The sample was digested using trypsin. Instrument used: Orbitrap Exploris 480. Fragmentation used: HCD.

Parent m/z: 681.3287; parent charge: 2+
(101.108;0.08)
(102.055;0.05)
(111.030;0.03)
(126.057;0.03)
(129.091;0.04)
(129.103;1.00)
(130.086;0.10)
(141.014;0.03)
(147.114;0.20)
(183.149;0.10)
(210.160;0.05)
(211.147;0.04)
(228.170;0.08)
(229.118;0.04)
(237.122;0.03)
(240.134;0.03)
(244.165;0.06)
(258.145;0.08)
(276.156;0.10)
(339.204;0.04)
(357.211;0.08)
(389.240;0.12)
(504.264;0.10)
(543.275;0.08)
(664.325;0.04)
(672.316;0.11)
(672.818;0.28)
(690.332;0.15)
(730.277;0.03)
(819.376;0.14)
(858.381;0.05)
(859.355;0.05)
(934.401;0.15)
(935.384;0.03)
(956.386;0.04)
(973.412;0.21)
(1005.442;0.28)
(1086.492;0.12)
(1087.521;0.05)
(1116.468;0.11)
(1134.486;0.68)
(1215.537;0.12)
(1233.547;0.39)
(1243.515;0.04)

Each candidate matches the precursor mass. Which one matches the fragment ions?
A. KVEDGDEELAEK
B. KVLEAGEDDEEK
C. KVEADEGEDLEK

Option C. Per candidate, the matched b and y ions number 9 for A, 7 for B and 18 for C.

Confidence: secure, 99%
Interpreted peaks: {"a1": 101.108, "immonium E": 102.055, "y1-H2O": 129.103, "y1-NH3": 130.086, "y1": 147.114, "b2-H2O": 210.160, "b2-NH3": 211.147, "b2": 228.170, "int VE": 229.118, "y2-H2O": 258.145, "y2": 276.156, "b3-H2O": 339.204, "b3": 357.211, "y3": 389.240, "y4": 504.264, "b5": 543.275, "b6": 672.316, "prec-NH3²⁺": 672.818, "y6": 690.332, "y7": 819.376, "b8": 858.381, "y8": 934.401, "b9-NH3": 956.386, "b9": 973.412, "y9": 1005.442, "b10": 1086.492, "y10-H2O": 1116.468, "y10": 1134.486, "b11": 1215.537, "y11": 1233.547}